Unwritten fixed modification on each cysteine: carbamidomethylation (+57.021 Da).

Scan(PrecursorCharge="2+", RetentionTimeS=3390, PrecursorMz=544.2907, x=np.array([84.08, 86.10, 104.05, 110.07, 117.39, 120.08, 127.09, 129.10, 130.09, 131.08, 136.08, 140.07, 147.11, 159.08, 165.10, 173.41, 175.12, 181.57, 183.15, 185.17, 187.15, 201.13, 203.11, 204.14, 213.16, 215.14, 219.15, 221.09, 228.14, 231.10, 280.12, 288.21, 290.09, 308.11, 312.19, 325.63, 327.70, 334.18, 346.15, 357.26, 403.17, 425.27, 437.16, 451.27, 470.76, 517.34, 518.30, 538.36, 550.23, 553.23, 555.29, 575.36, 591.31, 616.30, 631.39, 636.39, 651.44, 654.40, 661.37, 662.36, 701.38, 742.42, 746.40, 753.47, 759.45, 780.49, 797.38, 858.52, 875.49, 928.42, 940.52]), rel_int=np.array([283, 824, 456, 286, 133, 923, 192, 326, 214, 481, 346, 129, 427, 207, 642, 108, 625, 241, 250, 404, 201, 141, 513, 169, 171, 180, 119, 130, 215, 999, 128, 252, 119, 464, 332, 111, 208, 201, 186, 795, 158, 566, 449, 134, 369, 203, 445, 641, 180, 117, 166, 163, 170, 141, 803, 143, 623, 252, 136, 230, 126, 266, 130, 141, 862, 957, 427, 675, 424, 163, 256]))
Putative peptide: FCELLIHR
Match probability: 99%
Calculated mass: 1086.5644 Da
Bond coverage: 7 of 7
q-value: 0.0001
Source protein: Ankyrin repeat and KH domain-containing protein 1 (ANKHD1, Q8IWZ3)
Residues: 1307-1314
Residues whose order the peaks leave open: none
Annotated peaks: 780.49 = y6, 120.08 = immonium F, 86.10 = immonium L/I, 538.36 = y4, 175.12 = y1, 651.44 = y5, 425.27 = y3, 308.11 = b2, 437.16 = b3, 470.76 = y7++, 312.19 = y2, 110.07 = immonium H, 940.52 = y7, 403.17 = internal CEL, 280.12 = a2

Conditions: Sample organism: Homo sapiens. Experimental condition: strain: HCCLM3; material: cells; treatment: ionizing irradiation; extract: CRTC2 pull-down, tryptic digest. Protease used: trypsin. Instrument: Orbitrap Eclipse (fragmentation by HCD).